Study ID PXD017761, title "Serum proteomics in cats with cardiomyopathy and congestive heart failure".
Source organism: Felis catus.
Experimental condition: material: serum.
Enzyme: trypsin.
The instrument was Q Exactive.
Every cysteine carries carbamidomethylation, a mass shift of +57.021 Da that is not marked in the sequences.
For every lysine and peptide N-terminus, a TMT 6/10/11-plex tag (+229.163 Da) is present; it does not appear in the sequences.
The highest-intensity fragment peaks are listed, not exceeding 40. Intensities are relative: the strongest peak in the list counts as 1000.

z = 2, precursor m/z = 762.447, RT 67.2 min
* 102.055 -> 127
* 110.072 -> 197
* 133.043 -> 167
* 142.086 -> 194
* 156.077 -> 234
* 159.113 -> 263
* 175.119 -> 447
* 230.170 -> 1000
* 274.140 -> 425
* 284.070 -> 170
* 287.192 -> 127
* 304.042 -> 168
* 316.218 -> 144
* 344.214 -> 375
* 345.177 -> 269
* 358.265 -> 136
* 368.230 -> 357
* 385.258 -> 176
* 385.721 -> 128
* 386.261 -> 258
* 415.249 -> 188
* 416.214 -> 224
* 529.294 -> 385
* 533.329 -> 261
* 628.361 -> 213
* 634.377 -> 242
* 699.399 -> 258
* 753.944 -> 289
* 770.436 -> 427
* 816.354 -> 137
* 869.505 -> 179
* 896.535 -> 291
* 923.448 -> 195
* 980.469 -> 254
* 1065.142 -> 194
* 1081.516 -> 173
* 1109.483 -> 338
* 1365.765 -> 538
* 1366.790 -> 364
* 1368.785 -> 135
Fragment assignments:
| m/z | ion |
|---|---|
| 175.119 | y1+ +R |
| 385.258 | y3+ +PL |
| 896.535 | y9+ |
| 344.214 | b1+ +N |
| 415.249 | b2+ +A |
| 529.294 | b3+ +N |
| 628.361 | b4+ +V |
| 699.399 | b5+ +A |
| 770.436 | b6+ +A |
| 869.505 | b7+ +V |
| 368.230 | y3-NH3+ |
| 316.218 | a1+ |
| 230.170 | whole tag |
Best candidate: NANVAAVAAQPLR, 0.99
Modifications: only the fixed ones
Formula: C63[13C]4H115N20[15N]O19
Organism: Felis catus
Residues whose order the peaks leave open: A8-Q10, P11-L12